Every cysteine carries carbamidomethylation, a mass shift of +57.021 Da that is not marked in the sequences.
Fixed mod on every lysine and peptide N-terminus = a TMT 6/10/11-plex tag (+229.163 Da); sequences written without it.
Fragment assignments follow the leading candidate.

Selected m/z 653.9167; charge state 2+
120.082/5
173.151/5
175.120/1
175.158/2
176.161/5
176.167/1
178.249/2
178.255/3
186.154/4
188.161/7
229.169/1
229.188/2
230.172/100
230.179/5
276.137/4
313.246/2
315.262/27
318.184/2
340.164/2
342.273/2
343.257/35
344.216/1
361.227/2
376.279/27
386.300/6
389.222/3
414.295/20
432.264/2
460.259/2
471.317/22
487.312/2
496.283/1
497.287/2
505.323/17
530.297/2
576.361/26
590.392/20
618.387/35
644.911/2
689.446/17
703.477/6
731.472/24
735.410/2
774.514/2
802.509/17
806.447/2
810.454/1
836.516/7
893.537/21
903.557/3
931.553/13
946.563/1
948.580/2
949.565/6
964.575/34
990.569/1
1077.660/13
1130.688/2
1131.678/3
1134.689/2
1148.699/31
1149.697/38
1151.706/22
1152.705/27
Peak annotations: 120.082 is imm F; 230.172 is tag ion; 276.137 is int. AGF; 315.262 is a1; 318.184 is int. GFL; 343.257 is b1; 376.279 is y1; 386.300 is a2; 389.222 is int. AGFL; 414.295 is b2; 471.317 is b3; 487.312 is y2-H2O; 505.323 is y2; 576.361 is y3; 590.392 is a4; 618.387 is b4; 644.911 is precursor-H2O(2+); 689.446 is y4; 703.477 is a5; 731.472 is b5; 774.514 is a6; 802.509 is b6; 836.516 is y5; 893.537 is y6; 903.557 is a7; 931.553 is b7; 946.563 is y7-H2O; 964.575 is y7
Interpretation: LAGFLAEK 0.99
Modified residues: only the fixed ones
Elemental formula: C56[13C]8H105N11[15N]2O15
Calculated mass: 1305.8062 Da
Precursor mass error: +9.7 ppm
Bonds covered: 7 of 7
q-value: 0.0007
Source protein: YdjG (Dhaf_3076, B8G038)
Neutral mass: 1305.819 Da
Peptide ends: one end was not made by the enzyme

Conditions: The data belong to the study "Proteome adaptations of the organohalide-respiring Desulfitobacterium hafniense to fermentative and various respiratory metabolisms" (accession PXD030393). Derived from Desulfitobacterium hafniense DCB-2. Experimental condition: strain: DCB-2; material: cells; extract: OFF-Gel peptide fraction; fraction: 07. Digested with trypsin. Which instrument and fragmentation? Orbitrap Fusion Lumos and HCD.